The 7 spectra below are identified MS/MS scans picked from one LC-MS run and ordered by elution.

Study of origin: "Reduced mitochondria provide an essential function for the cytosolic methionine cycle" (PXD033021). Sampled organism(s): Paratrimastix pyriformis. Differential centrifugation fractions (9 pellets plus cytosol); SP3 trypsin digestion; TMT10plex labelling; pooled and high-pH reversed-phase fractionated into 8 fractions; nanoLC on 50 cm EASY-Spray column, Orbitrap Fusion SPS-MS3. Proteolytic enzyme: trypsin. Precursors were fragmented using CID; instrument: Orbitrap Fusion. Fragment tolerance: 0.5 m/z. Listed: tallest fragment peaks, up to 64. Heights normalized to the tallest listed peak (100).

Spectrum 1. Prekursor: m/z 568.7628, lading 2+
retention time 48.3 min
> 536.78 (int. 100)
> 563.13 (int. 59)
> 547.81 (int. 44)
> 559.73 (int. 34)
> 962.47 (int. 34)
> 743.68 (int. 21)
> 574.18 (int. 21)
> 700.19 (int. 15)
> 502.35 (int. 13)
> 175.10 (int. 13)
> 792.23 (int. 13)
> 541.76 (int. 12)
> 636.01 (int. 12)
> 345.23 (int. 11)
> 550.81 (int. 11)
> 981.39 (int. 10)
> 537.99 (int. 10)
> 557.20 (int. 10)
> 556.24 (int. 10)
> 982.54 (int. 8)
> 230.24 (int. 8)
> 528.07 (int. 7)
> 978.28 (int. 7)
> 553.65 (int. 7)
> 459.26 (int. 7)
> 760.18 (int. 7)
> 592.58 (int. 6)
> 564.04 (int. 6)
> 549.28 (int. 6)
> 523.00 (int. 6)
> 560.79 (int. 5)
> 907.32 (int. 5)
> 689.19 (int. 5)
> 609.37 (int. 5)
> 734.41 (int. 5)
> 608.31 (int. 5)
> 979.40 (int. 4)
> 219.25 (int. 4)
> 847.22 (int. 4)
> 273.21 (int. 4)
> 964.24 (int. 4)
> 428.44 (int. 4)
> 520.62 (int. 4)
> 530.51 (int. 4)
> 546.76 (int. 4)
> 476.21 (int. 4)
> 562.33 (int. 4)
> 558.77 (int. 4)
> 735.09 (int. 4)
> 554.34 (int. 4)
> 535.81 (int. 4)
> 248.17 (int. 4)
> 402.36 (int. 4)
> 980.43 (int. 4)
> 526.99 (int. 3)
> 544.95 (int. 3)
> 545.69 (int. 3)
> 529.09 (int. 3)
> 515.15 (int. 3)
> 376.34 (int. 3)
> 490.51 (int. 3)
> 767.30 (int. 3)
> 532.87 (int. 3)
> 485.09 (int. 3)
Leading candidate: (tmt)-DGGDWSDR, probability 0.99
Matched peaks: 175.10 = y_1, 563.13 = y_4, 792.23 = y_7, 345.23 = b_1, 402.36 = b_2, 459.26 = b_3, 574.18 = b_4, 760.18 = b_5, 847.22 = b_6, 962.47 = b_7, 556.24 = b_4-H2O, 559.73 = precursor-H2O 2+, 564.04 = y_4 isotope

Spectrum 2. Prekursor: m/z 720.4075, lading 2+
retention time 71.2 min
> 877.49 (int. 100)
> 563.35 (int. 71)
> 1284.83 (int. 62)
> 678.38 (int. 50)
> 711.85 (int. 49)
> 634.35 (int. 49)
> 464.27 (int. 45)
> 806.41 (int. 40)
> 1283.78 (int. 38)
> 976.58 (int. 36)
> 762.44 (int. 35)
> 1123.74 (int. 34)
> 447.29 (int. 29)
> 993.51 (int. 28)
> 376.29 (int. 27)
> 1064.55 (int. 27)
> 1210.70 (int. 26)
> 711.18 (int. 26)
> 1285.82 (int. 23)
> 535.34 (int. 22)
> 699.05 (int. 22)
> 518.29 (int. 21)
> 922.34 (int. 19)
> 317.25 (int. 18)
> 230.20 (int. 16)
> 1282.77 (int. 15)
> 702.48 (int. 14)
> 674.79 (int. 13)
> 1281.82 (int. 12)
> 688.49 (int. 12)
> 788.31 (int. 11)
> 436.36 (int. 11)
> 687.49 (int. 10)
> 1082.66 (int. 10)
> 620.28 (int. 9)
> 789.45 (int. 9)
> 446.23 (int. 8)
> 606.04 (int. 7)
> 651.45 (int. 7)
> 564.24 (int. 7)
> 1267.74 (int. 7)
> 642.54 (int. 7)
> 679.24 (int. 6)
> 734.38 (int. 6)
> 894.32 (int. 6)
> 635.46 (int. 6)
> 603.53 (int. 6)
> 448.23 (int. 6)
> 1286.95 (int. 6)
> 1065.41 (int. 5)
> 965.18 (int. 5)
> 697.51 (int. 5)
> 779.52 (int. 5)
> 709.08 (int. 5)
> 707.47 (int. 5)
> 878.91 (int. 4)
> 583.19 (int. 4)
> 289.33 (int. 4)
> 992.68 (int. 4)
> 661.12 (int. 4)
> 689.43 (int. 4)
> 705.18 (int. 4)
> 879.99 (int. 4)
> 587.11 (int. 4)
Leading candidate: (tmt)-SFVAQC(cam)AAK(tmt), probability 0.99
Matched peaks: 376.29 = y_1, 447.29 = y_2, 518.29 = y_3, 678.38 = y_4, 806.41 = y_5, 877.49 = y_6, 976.58 = y_7, 1123.74 = y_8, 317.25 = b_1, 464.27 = b_2, 563.35 = b_3, 634.35 = b_4, 762.44 = b_5, 922.34 = b_6, 993.51 = b_7, 1064.55 = b_8, 446.23 = b_2-H2O, 289.33 = a_1, 436.36 = a_2, 535.34 = a_3, 734.38 = a_5, 711.18 = precursor-H2O 2+, 448.23 = y_2 isotope, 564.24 = b_3 isotope, 635.46 = b_4 isotope, 679.24 = y_4 isotope, 1065.41 = b_8 isotope

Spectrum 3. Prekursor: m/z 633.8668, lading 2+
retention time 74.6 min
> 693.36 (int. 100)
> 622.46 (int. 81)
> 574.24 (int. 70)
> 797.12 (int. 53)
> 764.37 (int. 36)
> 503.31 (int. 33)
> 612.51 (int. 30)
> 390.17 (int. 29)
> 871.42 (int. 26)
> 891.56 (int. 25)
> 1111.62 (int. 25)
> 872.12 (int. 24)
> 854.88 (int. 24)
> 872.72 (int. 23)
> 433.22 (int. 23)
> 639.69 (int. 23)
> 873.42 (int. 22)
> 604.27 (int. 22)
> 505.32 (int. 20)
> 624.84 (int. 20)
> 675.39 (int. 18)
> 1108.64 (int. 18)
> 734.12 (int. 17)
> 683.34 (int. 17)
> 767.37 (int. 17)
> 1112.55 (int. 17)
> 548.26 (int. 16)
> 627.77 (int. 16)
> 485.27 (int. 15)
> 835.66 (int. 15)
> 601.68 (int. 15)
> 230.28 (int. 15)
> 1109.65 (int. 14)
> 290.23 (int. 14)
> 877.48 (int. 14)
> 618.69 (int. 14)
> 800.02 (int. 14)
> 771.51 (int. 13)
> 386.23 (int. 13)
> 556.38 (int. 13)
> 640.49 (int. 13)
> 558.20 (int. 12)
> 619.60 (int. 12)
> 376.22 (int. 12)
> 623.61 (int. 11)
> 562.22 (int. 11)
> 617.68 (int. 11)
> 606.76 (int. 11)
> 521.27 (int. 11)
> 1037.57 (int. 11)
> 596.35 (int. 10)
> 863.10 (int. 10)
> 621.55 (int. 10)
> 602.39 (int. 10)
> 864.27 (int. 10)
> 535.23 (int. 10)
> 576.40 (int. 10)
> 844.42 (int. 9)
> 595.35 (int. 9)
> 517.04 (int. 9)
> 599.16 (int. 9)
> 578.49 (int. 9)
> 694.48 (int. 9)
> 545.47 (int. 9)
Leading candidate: (tmt)-C(cam)LAPYGK(tmt), probability 0.99
Matched peaks: 376.22 = y_1, 433.22 = y_2, 596.35 = y_3, 693.36 = y_4, 764.37 = y_5, 877.48 = y_6, 390.17 = b_1, 503.31 = b_2, 574.24 = b_3, 891.56 = b_6, 485.27 = b_2-H2O, 873.42 = b_6-H2O, 624.84 = precursor-H2O 2+, 694.48 = y_4 isotope

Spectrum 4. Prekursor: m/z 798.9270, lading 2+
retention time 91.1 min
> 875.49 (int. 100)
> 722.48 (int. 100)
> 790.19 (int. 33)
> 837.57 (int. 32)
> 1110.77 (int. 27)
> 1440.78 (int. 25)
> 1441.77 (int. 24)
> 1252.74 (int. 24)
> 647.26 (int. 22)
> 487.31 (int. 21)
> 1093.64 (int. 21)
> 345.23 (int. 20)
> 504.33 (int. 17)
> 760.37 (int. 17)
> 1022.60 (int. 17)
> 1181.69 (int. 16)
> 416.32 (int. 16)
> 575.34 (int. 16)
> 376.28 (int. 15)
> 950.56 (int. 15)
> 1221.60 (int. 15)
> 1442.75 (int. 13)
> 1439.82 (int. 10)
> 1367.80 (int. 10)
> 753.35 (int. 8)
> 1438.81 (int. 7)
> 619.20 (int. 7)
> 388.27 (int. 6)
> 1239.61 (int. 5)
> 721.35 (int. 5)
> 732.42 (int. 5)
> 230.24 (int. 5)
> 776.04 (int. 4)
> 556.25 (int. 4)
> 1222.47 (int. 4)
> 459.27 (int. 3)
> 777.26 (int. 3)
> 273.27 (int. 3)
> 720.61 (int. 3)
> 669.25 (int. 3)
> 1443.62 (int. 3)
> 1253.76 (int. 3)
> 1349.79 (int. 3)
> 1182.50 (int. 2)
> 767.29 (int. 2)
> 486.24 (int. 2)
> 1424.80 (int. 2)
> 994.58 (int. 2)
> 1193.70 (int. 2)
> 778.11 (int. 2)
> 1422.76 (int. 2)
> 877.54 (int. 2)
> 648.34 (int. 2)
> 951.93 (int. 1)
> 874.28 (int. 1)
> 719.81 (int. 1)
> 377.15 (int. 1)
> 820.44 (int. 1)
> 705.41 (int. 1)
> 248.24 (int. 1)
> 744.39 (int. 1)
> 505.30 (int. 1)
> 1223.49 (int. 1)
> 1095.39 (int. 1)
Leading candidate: (tmt)-DAAC(cam)IDFAQK(tmt), probability 0.99
Matched peaks: 376.28 = y_1, 504.33 = y_2, 575.34 = y_3, 722.48 = y_4, 837.57 = y_5, 950.56 = y_6, 1110.77 = y_7, 1181.69 = y_8, 1252.74 = y_9, 345.23 = b_1, 416.32 = b_2, 487.31 = b_3, 647.26 = b_4, 760.37 = b_5, 875.49 = b_6, 1022.60 = b_7, 1221.60 = b_9, 388.27 = a_2, 459.27 = a_3, 619.20 = a_4, 732.42 = a_5, 994.58 = a_7, 1193.70 = a_9, 1093.64 = b_8 or y_7-NH3, 790.19 = precursor-H2O 2+, 377.15 = y_1 isotope, 505.30 = y_2 isotope, 648.34 = b_4 isotope, 1182.50 = y_8 isotope, 1222.47 = b_9 isotope, 1253.76 = y_9 isotope

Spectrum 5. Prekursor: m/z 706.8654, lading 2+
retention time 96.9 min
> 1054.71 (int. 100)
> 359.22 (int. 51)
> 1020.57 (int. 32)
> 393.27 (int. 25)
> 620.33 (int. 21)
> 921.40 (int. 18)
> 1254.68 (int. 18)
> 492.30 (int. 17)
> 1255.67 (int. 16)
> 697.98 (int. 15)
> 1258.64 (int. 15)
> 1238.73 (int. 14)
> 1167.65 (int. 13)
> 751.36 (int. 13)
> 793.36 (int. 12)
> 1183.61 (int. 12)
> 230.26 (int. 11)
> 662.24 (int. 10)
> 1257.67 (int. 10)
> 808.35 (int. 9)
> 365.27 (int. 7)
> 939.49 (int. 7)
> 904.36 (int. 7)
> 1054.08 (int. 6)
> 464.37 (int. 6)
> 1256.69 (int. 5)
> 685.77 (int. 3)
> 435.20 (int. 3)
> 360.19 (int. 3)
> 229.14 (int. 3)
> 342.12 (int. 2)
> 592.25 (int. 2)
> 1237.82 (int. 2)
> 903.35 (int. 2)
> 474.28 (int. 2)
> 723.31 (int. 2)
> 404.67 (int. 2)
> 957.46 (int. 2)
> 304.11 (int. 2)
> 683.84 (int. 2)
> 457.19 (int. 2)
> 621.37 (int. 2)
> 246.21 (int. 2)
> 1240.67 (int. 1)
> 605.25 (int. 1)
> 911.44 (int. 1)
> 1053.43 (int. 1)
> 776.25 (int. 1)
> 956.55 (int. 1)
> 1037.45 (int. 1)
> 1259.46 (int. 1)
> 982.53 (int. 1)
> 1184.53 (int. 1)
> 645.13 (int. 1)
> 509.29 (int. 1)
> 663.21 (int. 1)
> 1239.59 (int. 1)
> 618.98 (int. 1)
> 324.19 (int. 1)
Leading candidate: (tmt)-YVQMGMDIAR, probability 0.99
Matched peaks: 359.22 = y_3, 662.24 = y_6, 793.36 = y_7, 921.40 = y_8, 1020.57 = y_9, 393.27 = b_1, 492.30 = b_2, 620.33 = b_3, 751.36 = b_4, 808.35 = b_5, 939.49 = b_6, 1167.65 = b_8, 1238.73 = b_9, 229.14 = y_2-NH3, 342.12 = y_3-NH3, 903.35 = y_8-H2O, 904.36 = y_8-NH3, 365.27 = a_1, 464.37 = a_2, 592.25 = a_3, 723.31 = a_4, 697.98 = precursor-H2O 2+, 360.19 = y_3 isotope, 621.37 = b_3 isotope, 663.21 = y_6 isotope, 1239.59 = b_9 isotope

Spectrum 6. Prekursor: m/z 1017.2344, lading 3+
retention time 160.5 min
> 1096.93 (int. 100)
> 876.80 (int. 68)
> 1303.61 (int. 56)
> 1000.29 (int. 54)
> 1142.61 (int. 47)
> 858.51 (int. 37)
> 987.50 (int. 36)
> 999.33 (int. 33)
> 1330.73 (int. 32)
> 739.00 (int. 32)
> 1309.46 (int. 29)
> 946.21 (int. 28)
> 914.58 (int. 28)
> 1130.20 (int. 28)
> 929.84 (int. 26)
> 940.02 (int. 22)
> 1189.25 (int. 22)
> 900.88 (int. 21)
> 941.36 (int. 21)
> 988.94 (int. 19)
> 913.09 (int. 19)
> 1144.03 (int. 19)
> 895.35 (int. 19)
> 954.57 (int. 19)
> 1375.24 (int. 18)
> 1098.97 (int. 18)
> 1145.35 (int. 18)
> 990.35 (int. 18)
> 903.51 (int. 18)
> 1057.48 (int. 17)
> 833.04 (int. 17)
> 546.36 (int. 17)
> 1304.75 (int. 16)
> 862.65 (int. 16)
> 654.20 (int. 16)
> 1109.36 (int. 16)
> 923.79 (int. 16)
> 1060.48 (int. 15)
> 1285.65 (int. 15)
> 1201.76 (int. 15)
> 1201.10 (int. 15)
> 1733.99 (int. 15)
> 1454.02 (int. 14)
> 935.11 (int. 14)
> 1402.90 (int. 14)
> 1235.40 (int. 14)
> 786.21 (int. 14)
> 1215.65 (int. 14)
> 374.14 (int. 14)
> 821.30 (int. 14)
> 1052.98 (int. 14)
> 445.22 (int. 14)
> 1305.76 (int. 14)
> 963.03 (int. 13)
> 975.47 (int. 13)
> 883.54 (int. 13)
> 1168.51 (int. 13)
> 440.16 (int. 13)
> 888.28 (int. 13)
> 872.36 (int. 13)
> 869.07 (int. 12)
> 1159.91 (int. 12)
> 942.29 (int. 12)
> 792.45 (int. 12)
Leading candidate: (tmt)-ALTEAAQVEPLTAQVGALQAALQTAAQR, probability 0.90
Matched peaks: 374.14 = y_3, 445.22 = y_4, 546.36 = y_5, 858.51 = y_8, 1057.48 = y_10, 954.57 = y_19 2+, 1168.51 = y_23 2+, 1375.24 = y_27 2+, 914.58 = b_7, 1142.61 = b_9, 1454.02 = b_12, 876.80 = b_15 2+, 1096.93 = b_20 2+, 1303.61 = b_24 2+, 1733.99 = b_15-H2O

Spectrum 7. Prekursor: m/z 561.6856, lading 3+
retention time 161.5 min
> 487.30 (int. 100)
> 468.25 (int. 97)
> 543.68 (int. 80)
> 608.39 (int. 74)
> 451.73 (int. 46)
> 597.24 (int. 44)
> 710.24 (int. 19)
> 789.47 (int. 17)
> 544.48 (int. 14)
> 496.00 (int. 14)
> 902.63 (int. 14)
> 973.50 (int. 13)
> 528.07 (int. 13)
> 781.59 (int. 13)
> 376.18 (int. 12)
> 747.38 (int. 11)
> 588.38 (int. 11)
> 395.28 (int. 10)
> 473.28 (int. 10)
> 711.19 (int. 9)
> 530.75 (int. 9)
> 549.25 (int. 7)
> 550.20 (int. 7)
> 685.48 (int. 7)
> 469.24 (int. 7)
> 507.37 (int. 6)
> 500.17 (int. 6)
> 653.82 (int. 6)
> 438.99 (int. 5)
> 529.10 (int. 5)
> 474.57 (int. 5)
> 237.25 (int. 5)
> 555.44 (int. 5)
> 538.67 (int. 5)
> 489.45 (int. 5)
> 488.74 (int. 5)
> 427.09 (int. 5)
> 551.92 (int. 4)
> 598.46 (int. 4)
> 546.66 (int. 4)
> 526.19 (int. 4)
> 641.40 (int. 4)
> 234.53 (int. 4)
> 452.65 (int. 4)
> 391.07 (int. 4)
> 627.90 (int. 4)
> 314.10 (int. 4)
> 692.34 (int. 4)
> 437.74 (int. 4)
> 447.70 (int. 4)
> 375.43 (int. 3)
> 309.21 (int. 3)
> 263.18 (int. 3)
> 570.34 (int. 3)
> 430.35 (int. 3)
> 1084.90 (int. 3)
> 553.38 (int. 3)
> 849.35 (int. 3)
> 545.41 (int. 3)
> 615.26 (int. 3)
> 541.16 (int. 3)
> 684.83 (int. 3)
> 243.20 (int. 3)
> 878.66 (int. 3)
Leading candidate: (tmt)-SIFIVLALEPPVR, probability 0.99
Matched peaks: 468.25 = y_4, 597.24 = y_5, 710.24 = y_6, 781.59 = y_7, 447.70 = y_8 2+, 430.35 = b_2, 789.47 = b_5, 395.28 = b_5 2+, 902.63 = b_6, 451.73 = b_6 2+, 973.50 = b_7, 487.30 = b_7 2+, 543.68 = b_8 2+, 608.39 = b_9 2+, 549.25 = a_3, 469.24 = y_4 isotope, 711.19 = y_6 isotope